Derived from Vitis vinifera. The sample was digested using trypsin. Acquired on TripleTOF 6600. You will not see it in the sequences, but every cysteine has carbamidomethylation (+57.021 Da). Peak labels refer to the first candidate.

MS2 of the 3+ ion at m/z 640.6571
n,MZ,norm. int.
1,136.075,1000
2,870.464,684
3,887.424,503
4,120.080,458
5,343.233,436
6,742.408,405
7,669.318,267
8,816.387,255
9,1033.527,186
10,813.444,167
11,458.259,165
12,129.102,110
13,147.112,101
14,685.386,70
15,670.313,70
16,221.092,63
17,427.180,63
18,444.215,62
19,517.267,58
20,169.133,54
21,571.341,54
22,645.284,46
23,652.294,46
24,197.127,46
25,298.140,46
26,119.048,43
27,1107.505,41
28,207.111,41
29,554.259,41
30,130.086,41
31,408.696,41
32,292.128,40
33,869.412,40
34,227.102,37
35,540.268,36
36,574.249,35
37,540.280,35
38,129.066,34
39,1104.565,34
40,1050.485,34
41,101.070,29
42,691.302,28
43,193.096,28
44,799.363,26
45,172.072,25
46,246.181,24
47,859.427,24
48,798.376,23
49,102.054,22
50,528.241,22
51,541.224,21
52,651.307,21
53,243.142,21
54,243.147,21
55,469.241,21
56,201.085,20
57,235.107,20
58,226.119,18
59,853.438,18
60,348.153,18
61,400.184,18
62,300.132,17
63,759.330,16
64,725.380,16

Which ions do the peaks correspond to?
y1 147.11, y2 246.18, y3 343.23, y4 458.26, y5 571.34, y6 685.39, y7 742.41, y8 813.44, y9 870.46, y10 1033.53, y10 2+ 517.27, y11 1104.57, b2 243.15, b4 469.24, b5 540.28, b6 669.32, b7 816.39, b7 2+ 408.70, b8 887.42, b8 2+ 444.22, b9 1050.49, b10 1107.51, b10 2+ 554.26, y1-H2O 129.10, y1-NH3 130.09, y7-NH3 725.38, y9-NH3 853.44, b2-NH3 226.12, b6-H2O 651.31, b6-NH3 652.29, b7-H2O 798.38, b7-NH3 799.36, b7-NH3 2+ 400.18, b8-H2O 869.41, a8 859.43, GA-CO internal 101.07, GA internal 129.07, PV-CO internal 169.13, GN internal 172.07, YG-CO internal 193.10, PV internal 197.13, EA internal 201.09, AY-CO internal 207.11, YG internal 221.09, PE internal 227.10, AY internal 235.11, AYG internal 292.13, PEA internal 298.14, GAGN internal 300.13, AEF internal 348.15, PEAE internal 427.18, PEAEF internal 574.25, PEAEFA internal 645.28, immonium E 102.05, immonium F 120.08, immonium Y 136.08, b6 13C 670.31

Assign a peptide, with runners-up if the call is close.
  KNPEAEFAYGAGNIDPVK: high

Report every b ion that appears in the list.
b2, b4, b5, b6, b7, b8, b9 and b10.

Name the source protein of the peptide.
Cucumisin (VIT_13s0019g02490, F6HNS9), residues 572 to 589 (other genes whose proteins hold it: 1).

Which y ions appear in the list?
y1, y2, y3, y4, y5, y6, y7, y8, y9, y10 and y11.